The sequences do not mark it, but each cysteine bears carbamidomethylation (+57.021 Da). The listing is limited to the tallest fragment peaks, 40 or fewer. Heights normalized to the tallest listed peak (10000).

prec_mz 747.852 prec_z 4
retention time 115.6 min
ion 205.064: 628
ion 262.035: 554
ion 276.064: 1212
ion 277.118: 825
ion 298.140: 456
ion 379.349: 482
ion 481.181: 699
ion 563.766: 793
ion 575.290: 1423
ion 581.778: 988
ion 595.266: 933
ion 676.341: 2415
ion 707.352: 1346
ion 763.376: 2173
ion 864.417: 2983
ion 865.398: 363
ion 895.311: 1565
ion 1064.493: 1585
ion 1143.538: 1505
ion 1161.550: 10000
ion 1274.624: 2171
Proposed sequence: DCFGDGSGVLLGM(ox)FEILPAETSTWVDR
Confidence: highly likely, 90%
Elemental formula: C131H198N32O44S2; Theoretical neutral mass: 2987.3681 Da; Explained intensity: 82%; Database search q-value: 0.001; Protein: Importin N-terminal domain-containing protein (SMACR_00993, A0A8S8ZHG6); Position in protein: 875-901; Protein's organism: Sordaria macrospora; Observed mass: 2987.379 Da; Order not fixed by the main ion series: D1-C2, F3-V9, L10-I16, A19-E20, W24-R27
Fragment matches: internal-GM(ox) (205.06); b2 (276.06); internal-FE (277.12); internal-PAE (298.14); y4 (575.29); y5 (676.34); y6 (763.38); y7 (864.42); b9 (895.31); y9 (1064.49); y10-18 (1143.54); y10 (1161.55); y11 (1274.62)

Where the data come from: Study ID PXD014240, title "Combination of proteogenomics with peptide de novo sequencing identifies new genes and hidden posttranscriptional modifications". Species of origin: Sordaria macrospora. Sample details: strain: R19027 (wild type); genotype: wild type; genome: PRJNA391581; material: mycelium; time: 7 days; medium: BMM liquid medium; method: trypsin digestion, pH 8. Digestion enzyme: trypsin.